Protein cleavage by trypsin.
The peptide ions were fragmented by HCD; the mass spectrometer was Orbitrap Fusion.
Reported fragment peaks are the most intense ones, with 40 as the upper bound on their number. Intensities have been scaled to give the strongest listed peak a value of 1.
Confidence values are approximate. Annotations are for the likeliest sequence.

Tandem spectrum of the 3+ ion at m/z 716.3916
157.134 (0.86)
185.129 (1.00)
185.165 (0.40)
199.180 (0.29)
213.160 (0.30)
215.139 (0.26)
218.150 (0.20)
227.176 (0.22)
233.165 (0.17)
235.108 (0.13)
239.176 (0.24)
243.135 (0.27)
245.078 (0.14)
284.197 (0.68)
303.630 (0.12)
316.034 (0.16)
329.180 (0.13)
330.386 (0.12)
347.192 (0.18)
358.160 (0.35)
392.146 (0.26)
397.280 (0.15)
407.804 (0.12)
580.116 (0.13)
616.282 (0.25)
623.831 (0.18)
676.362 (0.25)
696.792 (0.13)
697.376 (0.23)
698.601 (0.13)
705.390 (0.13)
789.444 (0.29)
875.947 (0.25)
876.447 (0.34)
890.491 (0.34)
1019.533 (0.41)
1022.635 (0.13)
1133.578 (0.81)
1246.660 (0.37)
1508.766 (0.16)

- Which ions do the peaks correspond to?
  157.134 (a2); 185.129 (b2); 185.165 (LV-CO internal); 199.180 (LL-CO internal); 213.160 (LV internal); 215.139 (TL internal); 218.150 (y2); 227.176 (LL internal); 243.135 (LE internal); 245.078 (ED internal); 284.197 (b3); 329.180 (y3-H2O); 347.192 (y3); 358.160 (LED internal); 392.146 (EDF internal); 397.280 (b4); 623.831 (y11++); 676.362 (y6); 697.376 (y12++); 789.444 (y7); 875.947 (y15++); 876.447 (y15++ 13C); 890.491 (y8); 1019.533 (y9); 1133.578 (y10); 1246.660 (y11); 1508.766 (y13)

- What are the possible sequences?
  ALVLLEDFLNETLSNKEAK (confidence 0.99)

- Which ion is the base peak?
  m/z 185.129 is labelled b2, which refers to the first 2 residues (AL), charge 1+.

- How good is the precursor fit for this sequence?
  m/z calculated: 716.3913. Resulting error: +0.4 ppm.